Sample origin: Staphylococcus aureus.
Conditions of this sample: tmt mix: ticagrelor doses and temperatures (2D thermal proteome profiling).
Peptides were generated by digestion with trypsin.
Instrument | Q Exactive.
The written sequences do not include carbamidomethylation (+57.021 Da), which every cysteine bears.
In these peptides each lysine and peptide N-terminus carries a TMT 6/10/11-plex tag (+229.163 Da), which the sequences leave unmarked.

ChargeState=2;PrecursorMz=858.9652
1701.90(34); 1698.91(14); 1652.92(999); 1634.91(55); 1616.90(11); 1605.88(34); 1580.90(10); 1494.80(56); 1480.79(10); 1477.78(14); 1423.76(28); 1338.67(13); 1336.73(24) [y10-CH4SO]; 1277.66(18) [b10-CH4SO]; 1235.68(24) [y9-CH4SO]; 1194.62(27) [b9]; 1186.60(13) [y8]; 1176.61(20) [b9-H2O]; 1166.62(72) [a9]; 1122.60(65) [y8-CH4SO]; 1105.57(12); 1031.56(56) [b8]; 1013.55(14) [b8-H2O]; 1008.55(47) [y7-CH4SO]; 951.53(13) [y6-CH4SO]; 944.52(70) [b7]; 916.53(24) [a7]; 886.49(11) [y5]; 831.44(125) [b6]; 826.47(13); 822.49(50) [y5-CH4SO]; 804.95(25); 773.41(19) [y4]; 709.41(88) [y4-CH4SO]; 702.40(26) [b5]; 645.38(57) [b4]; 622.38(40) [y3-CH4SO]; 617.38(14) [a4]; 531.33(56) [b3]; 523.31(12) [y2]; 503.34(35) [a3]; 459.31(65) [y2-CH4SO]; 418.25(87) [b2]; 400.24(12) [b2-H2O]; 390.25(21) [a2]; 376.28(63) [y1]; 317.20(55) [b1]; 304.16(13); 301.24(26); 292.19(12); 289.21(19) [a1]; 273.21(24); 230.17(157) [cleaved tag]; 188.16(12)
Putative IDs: {"STINGEISYM[Oxidation]K": "99%"}
Error: -0.7 ppm
Intensity explained: 51%